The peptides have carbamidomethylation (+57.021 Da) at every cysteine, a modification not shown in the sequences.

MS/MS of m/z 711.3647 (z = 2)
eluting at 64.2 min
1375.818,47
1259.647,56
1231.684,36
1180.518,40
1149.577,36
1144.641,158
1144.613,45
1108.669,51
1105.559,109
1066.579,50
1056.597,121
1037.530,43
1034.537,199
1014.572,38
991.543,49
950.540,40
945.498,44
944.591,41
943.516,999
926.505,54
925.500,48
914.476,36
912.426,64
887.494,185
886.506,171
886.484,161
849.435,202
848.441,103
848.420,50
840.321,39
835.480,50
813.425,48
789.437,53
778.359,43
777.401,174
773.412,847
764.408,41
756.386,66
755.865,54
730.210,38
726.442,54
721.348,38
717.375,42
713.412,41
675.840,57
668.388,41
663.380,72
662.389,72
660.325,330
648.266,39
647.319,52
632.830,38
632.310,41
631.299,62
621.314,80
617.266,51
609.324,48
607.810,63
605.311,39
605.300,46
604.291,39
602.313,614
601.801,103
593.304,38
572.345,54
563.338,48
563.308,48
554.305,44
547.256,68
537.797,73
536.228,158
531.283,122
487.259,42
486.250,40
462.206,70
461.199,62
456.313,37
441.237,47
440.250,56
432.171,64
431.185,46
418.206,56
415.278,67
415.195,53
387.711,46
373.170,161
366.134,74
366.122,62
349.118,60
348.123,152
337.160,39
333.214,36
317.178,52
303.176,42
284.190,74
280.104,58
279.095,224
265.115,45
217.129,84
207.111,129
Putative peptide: YDSLGLLELDQR, probability 99%
Chemical formula: C62H100N16O22
Calculated mass: 1420.7198 Da
Intensity explained: 41%
Cleavages seen: 9 of 11
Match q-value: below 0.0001
Protein: RAC-beta serine/threonine-protein kinase (AKT2, P31751)
Organism: Homo sapiens
Fragment assignments: 943.516 is y8, 773.412 is y6, 660.325 is y5, 279.095 is b2, 886.506 is y7, 373.170 is int DSLG, 536.228 is b5, 348.123 is b3-H2O, 531.283 is y4, 1056.597 is y9, 621.314 is y11-NH3^2+, 366.134 is b3, 756.386 is y6-NH3, 461.199 is b4-H2O, 631.299 is b6-H2O, 418.206 is y3, 926.505 is y8-H2O M+1, 563.308 is y10-H2O^2+, 925.500 is y8-H2O, 303.176 is y2

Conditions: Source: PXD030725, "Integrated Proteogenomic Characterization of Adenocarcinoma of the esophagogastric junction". Sampled organism(s): Homo sapiens. The proteins underwent trypsin digestion. What were the spectra measured on? autoflex.